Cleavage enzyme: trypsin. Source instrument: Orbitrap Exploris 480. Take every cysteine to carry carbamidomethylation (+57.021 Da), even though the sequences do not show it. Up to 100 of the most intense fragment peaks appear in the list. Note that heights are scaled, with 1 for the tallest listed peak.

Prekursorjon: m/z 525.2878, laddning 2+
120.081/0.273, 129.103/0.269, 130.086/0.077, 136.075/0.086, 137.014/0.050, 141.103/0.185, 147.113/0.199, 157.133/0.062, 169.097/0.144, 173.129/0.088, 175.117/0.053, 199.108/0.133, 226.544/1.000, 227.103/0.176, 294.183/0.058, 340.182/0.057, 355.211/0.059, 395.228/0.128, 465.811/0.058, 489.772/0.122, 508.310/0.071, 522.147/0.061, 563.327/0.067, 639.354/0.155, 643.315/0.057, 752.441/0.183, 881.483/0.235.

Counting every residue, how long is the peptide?
The peptide is 9 residues long.

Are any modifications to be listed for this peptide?
No.

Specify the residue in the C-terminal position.
The residue is lysine (K).

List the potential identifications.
{"APEIMLTFK": "99%"}

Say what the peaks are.
y1+ = 147.113 | y2+ = 294.183 | y3+ = 395.228 | y4+ = 508.310 | y5+ = 639.354 | y6+ = 752.441 | y7+ = 881.483 | y8++ = 489.772 | b2+ = 169.097 | y1-H2O+ = 129.103 | y1-NH3+ = 130.086 | a2+ = 141.103 | int PE-CO = 199.108 | int PE = 227.103 | imm F = 120.081

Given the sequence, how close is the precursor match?
m/z calculated: 525.2886. Resulting error: -1.6 ppm.